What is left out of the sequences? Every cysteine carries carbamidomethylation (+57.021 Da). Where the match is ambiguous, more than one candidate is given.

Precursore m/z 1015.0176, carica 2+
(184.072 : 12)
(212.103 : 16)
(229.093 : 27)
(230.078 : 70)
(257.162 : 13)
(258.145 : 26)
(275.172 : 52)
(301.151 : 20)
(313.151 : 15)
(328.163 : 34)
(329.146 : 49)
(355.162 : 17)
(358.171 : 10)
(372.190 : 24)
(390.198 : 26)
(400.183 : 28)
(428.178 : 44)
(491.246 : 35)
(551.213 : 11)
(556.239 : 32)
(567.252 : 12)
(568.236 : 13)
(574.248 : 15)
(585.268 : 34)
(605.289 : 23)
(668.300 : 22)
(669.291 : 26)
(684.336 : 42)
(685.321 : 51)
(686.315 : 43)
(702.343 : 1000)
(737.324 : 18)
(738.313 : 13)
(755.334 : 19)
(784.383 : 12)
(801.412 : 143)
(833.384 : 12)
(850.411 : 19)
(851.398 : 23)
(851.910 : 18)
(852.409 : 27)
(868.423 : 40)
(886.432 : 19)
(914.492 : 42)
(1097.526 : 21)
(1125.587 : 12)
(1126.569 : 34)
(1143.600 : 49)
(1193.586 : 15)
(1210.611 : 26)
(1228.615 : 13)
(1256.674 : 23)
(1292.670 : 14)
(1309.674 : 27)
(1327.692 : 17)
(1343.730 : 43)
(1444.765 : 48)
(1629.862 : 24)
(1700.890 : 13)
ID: N(+0.98)NVAGQTSIQTLVPNTDQK
Probability correct: 0.80
Next best: NN(+0.98)VAGQTSIQTLVPNTDQK (0.15)
Species: Homo sapiens
Fragment matches under the best match: {"275.17": "y2", "390.20": "y3", "491.25": "y4", "605.29": "y5", "702.34": "y6", "801.41": "y7", "914.49": "y8", "1143.60": "y10", "1256.67": "y11", "1343.73": "y12", "1444.77": "y13", "1629.86": "y15", "1700.89": "y16", "230.08": "b2", "329.15": "b3", "400.18": "b4", "585.27": "b6", "686.32": "b7", "886.43": "b9", "1228.62": "b12", "1327.69": "b13", "257.16": "y2-H2O", "258.15": "y2-NH3", "372.19": "y3-H2O", "684.34": "y6-H2O", "685.32": "y6-NH3", "784.38": "y7-NH3", "1125.59": "y10-H2O", "1126.57": "y10-NH3", "567.25": "b6-H2O", "568.24": "b6-NH3", "668.30": "b7-H2O", "669.29": "b7-NH3", "755.33": "b8-H2O", "868.42": "b9-H2O", "1097.53": "b11-H2O", "1210.61": "b12-H2O", "1309.67": "b13-H2O", "301.15": "a3", "212.10": "int. PN", "313.15": "int. PNT", "358.17": "int. AGQT", "428.18": "int. PNTD", "556.24": "int. PNTDQ"}

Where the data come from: The sample was prepared from Homo sapiens. Enzyme used for proteolysis: trypsin. Peptides were fragmented with HCD.